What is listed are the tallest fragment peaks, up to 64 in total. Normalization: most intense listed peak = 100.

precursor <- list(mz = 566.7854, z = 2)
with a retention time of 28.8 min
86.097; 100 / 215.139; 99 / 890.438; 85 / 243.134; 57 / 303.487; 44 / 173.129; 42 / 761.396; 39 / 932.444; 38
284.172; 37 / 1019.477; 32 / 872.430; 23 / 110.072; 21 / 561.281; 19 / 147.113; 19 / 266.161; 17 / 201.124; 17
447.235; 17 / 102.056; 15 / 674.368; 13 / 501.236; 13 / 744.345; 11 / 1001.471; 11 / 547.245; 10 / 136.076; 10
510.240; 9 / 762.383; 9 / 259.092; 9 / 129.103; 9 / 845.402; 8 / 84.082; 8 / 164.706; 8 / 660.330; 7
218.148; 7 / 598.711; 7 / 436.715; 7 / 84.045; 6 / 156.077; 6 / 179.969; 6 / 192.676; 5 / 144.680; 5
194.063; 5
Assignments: {"84.045": "immonium E-H2O", "84.082": "immonium K-NH3", "86.097": "immonium L/I", "102.056": "immonium E", "110.072": "immonium H", "129.103": "y1-H2O", "136.076": "immonium Y", "147.113": "y1", "173.129": "SL-CO internal", "201.124": "SL internal", "215.139": "a2", "243.134": "b2", "259.092": "EE internal", "266.161": "y2-H2O", "284.172": "y2", "436.715": "y7-H2O^2", "447.235": "y3", "501.236": "y8-H2O^2", "510.240": "y8^2", "561.281": "y4", "674.368": "y5", "761.396": "y6", "872.430": "y7-H2O", "890.438": "y7", "1001.471": "y8-H2O", "1019.477": "y8"}
Ranking: {"LEESLNYHK": "firm, 99%"}
Modifications: none
Elemental formula: C50H77N13O17
Calculated mass: 1131.5560 Da
Mass error: +0.2 ppm
Matched intensity: 81%
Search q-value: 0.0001
From protein: Karst, isoform E (kst, A8JNJ6)
Residues: 1654-1662
Species: Drosophila melanogaster
Order not fixed by the main ion series: none

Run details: The sample was obtained from Drosophila melanogaster. Sample details: material: cultured cells; medium: Schneider's Drosophila medium; time: 48 h. The proteins had been digested by trypsin. Fragmentation by HCD; spectra measured on Q Exactive HF.